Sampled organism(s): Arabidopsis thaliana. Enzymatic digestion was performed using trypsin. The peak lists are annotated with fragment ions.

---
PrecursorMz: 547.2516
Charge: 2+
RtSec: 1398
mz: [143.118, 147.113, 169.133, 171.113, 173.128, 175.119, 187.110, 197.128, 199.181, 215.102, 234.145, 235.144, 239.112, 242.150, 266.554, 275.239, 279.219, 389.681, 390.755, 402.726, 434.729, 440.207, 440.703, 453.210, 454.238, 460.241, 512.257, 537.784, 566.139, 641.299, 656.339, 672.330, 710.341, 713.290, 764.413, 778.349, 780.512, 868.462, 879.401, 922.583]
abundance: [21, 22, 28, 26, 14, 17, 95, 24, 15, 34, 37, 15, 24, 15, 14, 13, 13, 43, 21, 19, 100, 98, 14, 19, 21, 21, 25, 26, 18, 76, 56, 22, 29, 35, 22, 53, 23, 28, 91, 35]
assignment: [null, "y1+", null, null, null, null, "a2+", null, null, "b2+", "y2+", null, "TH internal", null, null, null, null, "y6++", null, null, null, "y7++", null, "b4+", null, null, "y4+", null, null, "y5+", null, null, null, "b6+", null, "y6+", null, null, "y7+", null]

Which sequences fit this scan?
DVTHEMFSK (prob. 99%)

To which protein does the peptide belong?
Vesicle-associated protein 1-2 (PVA12, Q9SHC8), residues 101 to 109.